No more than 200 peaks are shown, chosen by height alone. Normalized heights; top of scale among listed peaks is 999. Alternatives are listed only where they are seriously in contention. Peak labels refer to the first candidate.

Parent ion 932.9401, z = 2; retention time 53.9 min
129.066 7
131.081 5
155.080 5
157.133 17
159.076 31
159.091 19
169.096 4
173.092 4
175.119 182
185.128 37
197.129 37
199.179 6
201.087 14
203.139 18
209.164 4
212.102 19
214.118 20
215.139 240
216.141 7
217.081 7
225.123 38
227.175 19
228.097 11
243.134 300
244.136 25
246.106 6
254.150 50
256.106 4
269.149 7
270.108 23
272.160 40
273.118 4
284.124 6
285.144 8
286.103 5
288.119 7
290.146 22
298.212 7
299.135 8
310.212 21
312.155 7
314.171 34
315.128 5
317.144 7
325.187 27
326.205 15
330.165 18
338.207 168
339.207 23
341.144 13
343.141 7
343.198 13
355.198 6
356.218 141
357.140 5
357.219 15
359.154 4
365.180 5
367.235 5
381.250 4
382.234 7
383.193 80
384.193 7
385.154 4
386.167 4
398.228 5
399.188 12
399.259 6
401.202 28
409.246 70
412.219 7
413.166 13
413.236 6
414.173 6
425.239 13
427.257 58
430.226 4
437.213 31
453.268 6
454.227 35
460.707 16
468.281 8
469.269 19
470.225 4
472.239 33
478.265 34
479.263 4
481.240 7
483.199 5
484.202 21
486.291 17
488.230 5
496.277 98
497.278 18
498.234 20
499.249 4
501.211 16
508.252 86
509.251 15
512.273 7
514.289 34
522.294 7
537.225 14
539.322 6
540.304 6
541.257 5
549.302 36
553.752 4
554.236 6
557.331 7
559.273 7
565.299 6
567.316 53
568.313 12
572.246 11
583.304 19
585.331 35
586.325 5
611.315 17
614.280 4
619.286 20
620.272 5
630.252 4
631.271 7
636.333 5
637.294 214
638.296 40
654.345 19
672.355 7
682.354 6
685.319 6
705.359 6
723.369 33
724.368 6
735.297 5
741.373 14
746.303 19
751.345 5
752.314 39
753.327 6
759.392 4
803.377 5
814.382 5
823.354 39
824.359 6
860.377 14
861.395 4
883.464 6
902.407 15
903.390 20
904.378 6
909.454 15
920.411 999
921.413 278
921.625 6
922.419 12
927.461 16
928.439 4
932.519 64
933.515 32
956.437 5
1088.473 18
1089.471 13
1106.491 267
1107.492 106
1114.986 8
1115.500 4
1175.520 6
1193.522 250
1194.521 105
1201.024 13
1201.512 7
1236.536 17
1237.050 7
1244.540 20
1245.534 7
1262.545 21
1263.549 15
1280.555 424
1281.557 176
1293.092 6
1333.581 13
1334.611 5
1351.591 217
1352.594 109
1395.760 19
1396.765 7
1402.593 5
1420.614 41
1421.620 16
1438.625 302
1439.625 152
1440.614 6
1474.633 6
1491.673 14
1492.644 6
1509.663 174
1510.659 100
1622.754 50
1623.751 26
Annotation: 131.08 = AS-CO internal, 157.13 = LA-CO internal, 159.08 = AS internal, 159.09 = immonium W, 169.10 = PA internal, 173.09 = EA-CO internal, 175.12 = y(1), 185.13 = LA internal, 199.18 = IL-CO internal, 201.09 = EA internal, 215.14 = a(2), 216.14 = a(2) iso1, 225.12 = b(2)-H2O, 227.18 = IL internal, 228.10 = SAS-H2O internal, 243.13 = b(2), 244.14 = b(2) iso1, 246.11 = SAS internal, 254.15 = LAS-H2O internal, 272.16 = LAS internal, 273.12 = y(2)-NH3, 284.12 = PAD internal, 290.15 = y(2), 298.21 = ILA internal, 317.14 = ASAS internal, 338.21 = b(3)-H2O, 339.21 = b(3)-H2O iso1, 343.20 = LASA internal, 356.22 = b(3), 357.22 = b(3) iso1, 399.26 = a(4), 409.25 = b(4)-H2O, 413.17 = PADE internal, 414.17 = PADE internal iso1, 427.26 = b(4), 437.21 = y(3), 460.71 = y(8)++, 484.20 = PADEA internal, 486.29 = a(5), 496.28 = b(5)-H2O, 497.28 = b(5)-H2O iso1, 508.25 = y(4), 509.25 = y(4) iso1, 514.29 = b(5), 553.75 = y(9)++, 567.32 = b(6)-H2O, 619.29 = y(5)-H2O, 620.27 = y(5)-NH3, 631.27 = PADEAF internal, 637.29 = y(5), 638.30 = y(5) iso1, 654.35 = b(7)-H2O, 672.36 = b(7), 735.30 = y(6)-NH3, 741.37 = b(8)-H2O, 752.31 = y(6), 759.39 = b(8), 823.35 = y(7), 824.36 = y(7) iso1, 902.41 = y(8)-H2O, 903.39 = y(8)-NH3, 920.41 = y(8), 921.41 = y(8) iso1, 922.42 = y(8) iso2, 927.46 = b(9)-H2O, 1088.47 = y(9)-H2O, 1089.47 = y(9)-H2O iso1, 1106.49 = y(9), 1107.49 = y(9) iso1, 1175.52 = y(10)-H2O, 1193.52 = y(10), 1194.52 = y(10) iso1, 1262.55 = y(11)-H2O, 1263.55 = y(11)-H2O iso1, 1280.56 = y(11), 1281.56 = y(11) iso1, 1333.58 = y(12)-H2O, 1351.59 = y(12), 1352.59 = y(12) iso1, 1420.61 = y(13)-H2O, 1421.62 = y(13)-H2O iso1, 1438.63 = y(13), 1439.63 = y(13) iso1, 1492.64 = y(14)-NH3, 1509.66 = y(14), 1510.66 = y(14) iso1, 1622.75 = y(15), 1623.75 = y(15) iso1
Possible sequences:
#1 EILASASSWPADEAFDR: 99%
Theoretical neutral mass: 1863.8639 Da; Precursor mass error: +0.9 ppm; Explained intensity: 82%; Backbone bonds with an ion: 15 of 16; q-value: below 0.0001; From protein: Enoyl-CoA hydratase (FRAAL3799, Q0RJ70); Residues the ladder does not order: E1-I2

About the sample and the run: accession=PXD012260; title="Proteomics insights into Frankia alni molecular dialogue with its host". Sample organism: Frankia alni ACN14a. Sample details: strain: ACN14a. Proteolysis was carried out with trypsin. Data acquired on Q Exactive.